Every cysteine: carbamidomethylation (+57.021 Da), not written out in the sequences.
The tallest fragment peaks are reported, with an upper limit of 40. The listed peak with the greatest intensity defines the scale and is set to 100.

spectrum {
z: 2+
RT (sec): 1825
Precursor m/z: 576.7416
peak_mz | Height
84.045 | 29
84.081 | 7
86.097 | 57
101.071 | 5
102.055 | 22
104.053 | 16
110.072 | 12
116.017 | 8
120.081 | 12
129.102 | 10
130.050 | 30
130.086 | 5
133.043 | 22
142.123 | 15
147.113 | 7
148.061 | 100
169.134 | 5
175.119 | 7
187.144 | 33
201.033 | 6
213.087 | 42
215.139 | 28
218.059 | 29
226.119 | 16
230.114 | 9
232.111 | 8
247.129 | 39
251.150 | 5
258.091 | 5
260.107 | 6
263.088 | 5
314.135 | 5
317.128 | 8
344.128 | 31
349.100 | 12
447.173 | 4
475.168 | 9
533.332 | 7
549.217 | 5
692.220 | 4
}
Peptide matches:
1. ITPDMMGCVE (90%)
Modified residues: only the fixed ones
Monoisotopic mass: 1151.4661 Da
Error: +2.2 ppm
Backbone bonds with an ion: 3 of 9
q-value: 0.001
Order not shown by the fragments: I1-T2, P3-C8
Annotation:
- y1, 148.06
- y2, 247.13
- b2, 215.14
- y1-H2O, 130.05
- a2, 187.14
- internal PD, 213.09
- internal GC, 218.06
- internal CV-CO, 232.11
- internal CV, 260.11
- internal MM, 263.09
- internal TPD, 314.14
- internal GCV, 317.13
- internal PDM, 344.13
- internal MGC, 349.10
- internal PDMM, 475.17
- internal PDMMGC, 692.22
- immonium E-H2O, 84.05
- immonium L/I, 86.10
- immonium E, 102.06
- immonium M, 104.05
- immonium C(cam), 133.04

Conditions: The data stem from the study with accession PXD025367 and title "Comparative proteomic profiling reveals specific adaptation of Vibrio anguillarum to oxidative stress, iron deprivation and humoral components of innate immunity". The sample: organism: Vibrio anguillarum. Protein digestion was performed with trypsin. Recorded with HCD fragmentation (instrument: Q Exactive).